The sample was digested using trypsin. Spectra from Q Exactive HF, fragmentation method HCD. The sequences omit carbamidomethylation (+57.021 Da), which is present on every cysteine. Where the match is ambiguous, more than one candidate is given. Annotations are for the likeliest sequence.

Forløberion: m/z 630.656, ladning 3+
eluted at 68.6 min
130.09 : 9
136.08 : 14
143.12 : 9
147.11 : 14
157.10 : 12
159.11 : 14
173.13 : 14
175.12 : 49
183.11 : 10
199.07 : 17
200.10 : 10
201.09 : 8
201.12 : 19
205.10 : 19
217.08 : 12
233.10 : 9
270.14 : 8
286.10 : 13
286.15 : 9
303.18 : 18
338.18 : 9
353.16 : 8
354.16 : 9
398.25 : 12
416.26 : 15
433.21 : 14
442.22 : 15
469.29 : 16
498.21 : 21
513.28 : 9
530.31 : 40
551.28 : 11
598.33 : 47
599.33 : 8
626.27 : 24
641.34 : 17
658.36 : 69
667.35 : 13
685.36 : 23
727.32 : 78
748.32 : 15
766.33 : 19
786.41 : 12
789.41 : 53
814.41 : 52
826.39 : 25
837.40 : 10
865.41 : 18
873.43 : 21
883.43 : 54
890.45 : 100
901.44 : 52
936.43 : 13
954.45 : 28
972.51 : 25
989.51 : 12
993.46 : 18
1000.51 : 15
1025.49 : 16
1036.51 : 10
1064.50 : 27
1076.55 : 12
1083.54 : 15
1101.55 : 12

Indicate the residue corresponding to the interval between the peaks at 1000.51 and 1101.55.
It works out to 101.04, which fits threonine (T) (residue mass 101.05).

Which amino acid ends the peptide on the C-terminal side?
Residue: arginine (R).

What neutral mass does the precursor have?
Mass (neutral) 1888.946 Da, computed as (m/z − 1.00728) × 3.

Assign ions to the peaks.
{"VT-28 internal": 173.13, "y1": 175.12, "VT-18 internal": 183.11, "ES-18 internal": 199.07, "AE internal": 201.09, "VT internal": 201.12, "TM-28 internal": 205.10, "ES internal": 217.08, "TM internal": 233.10, "y2-17": 286.15, "y2": 303.18, "b3": 398.25, "y3": 416.26, "b8-18^2+": 442.22, "b4": 469.29, "y4-17": 513.28, "y4": 530.31, "b10^2+": 551.28, "b5": 598.33, "y5-17": 641.34, "y5": 658.36, "b6-18": 667.35, "b6": 685.36, "a7": 786.41, "y6": 789.41, "b7": 814.41, "y7-17": 873.43, "b8-18": 883.43, "y7": 890.45, "b8": 901.44, "a9": 972.51, "y8": 989.51, "b9": 1000.51, "y9": 1076.55, "b10-18": 1083.54, "b10": 1101.55}

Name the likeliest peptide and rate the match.
RQLAESESVTMQNLQR
Conf.: secure
Apparently also in the isolation window: EYRDTTVAGAVTQCYR, charge 3, m/z 630.63; its peaks: y2 338.18, y3 498.21, y4 626.27, y5 727.32, b6 766.33, y6 826.39, b7 865.41, y8 954.45, b9 993.46, b10 1064.50